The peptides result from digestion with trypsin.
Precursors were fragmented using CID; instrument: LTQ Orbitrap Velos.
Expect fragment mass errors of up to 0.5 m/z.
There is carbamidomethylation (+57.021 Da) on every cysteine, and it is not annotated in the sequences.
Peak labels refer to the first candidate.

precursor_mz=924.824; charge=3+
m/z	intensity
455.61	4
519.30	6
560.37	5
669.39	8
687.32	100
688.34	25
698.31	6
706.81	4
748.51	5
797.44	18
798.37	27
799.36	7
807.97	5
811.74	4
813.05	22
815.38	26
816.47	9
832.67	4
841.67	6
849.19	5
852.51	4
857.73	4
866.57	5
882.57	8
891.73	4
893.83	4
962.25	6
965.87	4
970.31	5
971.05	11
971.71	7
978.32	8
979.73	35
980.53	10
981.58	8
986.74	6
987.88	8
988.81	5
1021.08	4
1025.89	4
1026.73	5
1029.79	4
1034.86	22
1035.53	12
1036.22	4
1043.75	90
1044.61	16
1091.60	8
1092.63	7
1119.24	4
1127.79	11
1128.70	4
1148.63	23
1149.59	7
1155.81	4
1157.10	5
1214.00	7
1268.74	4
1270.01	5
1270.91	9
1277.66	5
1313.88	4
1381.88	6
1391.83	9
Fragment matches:
- y5, 519.30
- y7 +PA, 687.32
- y8 +Q, 815.38
- y10 +YL, 1091.60
- y11 +G, 1148.63
- y12 +E, 1277.66
- y13 +N, 1391.83
- b6, 698.31
- b7 +V, 797.44
- b12, 1268.74
- b13 +L, 1381.88
- b14++ +N, 748.51
- b15++ +E, 813.05
- b16++ +G, 841.67
- b18++ +YL, 979.73
- b19++ +Q, 1043.75
- b21++ +PA, 1127.79
- b25++, 1313.88
- y7-H2O, 669.39
- y8-NH3, 798.37
- b19-H2O++, 1034.86
- a8, 882.57
- y7 M+1, 688.34
- y8-NH3 M+1, 799.36
- y8 M+1, 816.47
- y11 M+1, 1149.59
Sequences that fit:
* NRQEGLVIASSLLNEGYLQPAGDLSK (confidence 99%)
Calculated mass: 2771.4454 Da; Share of listed intensity explained: 69%; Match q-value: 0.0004